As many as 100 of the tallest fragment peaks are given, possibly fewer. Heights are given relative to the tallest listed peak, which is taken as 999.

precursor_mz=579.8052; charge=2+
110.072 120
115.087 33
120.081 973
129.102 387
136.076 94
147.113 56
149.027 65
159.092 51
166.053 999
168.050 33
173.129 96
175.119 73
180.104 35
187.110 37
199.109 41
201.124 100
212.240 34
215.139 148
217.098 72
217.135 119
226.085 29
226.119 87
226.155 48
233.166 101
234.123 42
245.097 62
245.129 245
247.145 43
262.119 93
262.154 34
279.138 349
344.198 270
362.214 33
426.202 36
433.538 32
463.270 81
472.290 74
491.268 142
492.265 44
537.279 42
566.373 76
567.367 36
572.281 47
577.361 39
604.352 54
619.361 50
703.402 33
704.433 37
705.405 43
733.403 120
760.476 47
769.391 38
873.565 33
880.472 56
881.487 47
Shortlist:
- FNKPFVFLM(ox) 98%
Elemental formula: C58H83N11O12S; Precursor mass error: +1.3 ppm; Intensity explained: 63%; Cleavages seen: 5 of 8; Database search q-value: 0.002; From protein: Alpha-1-antitrypsin (SERPINA1, P01009); Observed mass: 1157.596 Da; Cleavage: one end was not made by the enzyme
Peak assignments:
166.053,y1
120.081,Imm-F
279.138,y2
344.198,int(PFV)
245.129,int(PF)
215.139,y2-CH4SO
491.268,int(PFVF)
733.403,b6
217.135,int(PF-CO)
262.119,b2
472.290,int(KPFV)
880.472,b7
604.352,int(PFVFL)
226.155,int(KP)
705.405,a6
247.145,int(FV)
234.123,a2
769.391,y6
426.202,y3
362.214,a3

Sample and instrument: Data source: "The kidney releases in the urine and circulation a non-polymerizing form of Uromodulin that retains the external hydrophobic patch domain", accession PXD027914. The sample material stems from Homo sapiens. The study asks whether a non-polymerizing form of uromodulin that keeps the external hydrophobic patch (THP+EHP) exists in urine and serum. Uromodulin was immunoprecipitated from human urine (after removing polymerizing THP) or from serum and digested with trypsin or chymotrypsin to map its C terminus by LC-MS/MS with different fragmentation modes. Recorded for this sample: material: urine; method: Orbitrap Exploris 480, FAIMS 3 compensation voltages, 180 min gradient. Proteins were cut into peptides with trypsin. Ions fragmented via HCD.